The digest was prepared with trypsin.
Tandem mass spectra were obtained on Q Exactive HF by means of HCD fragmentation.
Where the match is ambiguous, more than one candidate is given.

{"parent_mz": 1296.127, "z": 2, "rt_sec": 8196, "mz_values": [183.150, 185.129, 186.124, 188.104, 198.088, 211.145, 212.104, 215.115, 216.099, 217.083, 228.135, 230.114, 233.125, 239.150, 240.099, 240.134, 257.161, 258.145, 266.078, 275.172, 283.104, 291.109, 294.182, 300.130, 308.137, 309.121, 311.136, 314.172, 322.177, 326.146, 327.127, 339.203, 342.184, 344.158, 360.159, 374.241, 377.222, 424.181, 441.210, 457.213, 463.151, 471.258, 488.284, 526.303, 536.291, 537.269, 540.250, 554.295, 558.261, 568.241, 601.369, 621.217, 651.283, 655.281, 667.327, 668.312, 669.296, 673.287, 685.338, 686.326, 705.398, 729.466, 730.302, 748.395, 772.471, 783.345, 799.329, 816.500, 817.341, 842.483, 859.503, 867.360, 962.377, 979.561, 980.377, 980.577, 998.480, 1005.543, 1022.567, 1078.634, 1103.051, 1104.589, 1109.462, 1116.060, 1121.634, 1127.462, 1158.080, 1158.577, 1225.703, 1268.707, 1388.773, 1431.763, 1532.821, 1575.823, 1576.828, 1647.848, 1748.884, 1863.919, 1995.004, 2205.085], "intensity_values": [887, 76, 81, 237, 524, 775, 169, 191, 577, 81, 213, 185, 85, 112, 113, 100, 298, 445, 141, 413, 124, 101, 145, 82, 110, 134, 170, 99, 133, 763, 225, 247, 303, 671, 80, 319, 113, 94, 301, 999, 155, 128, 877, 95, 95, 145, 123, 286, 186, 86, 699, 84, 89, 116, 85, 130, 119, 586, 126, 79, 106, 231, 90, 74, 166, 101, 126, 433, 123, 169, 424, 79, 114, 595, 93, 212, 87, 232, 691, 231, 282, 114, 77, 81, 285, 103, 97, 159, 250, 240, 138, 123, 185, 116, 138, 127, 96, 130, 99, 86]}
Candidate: no confident match
Precursor neutral mass: 2590.239 Da